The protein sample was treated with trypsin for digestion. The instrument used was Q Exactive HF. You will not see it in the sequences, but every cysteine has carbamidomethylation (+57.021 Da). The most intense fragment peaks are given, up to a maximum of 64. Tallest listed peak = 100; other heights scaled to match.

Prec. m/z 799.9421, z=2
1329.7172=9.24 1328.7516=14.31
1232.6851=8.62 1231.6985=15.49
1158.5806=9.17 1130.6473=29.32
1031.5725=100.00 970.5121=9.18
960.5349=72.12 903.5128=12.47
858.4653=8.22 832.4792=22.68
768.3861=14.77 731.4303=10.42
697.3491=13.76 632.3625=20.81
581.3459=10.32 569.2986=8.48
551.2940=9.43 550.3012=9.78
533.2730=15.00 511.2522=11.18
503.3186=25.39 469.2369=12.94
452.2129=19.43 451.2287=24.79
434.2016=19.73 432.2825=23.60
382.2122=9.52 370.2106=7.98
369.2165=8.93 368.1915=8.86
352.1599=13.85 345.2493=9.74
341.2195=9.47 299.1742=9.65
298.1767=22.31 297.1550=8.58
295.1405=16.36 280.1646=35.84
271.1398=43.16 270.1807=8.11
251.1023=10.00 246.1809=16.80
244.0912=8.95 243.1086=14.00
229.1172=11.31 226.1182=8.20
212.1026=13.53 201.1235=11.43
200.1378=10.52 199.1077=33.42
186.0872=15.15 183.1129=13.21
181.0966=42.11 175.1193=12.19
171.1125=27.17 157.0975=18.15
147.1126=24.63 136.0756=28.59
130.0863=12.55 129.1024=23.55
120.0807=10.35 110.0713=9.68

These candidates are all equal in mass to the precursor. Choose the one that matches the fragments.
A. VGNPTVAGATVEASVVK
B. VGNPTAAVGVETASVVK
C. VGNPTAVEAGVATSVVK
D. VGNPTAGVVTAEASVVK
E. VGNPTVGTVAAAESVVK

A

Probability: 99%
Fragment ions:
  129.1024 a2
  130.0863 y1-NH3
  147.1126 y1
  157.0975 b2
  171.1125 int(VA)
  181.0966 int(PT-H2O)
  183.1129 int(TV-H2O)
  199.1077 int(PT)
  201.1235 int(TV)
  212.1026 int(NP)
  229.1172 int(VE)
  246.1809 y2
  271.1398 b3
  280.1646 int(PTV-H2O)
  298.1767 int(PTV)
  345.2493 y3
  368.1915 b4
  432.2825 y4
  451.2287 b5-H2O
  452.2129 b5-NH3
  469.2369 b5
  503.3186 y5
  550.3012 b6-H2O
  632.3625 y6
  731.4303 y7
  832.4792 y8
  903.5128 y9
  960.5349 y10
  1031.5725 y11
  1130.6473 y12
  1231.6985 y13
  1328.7516 y14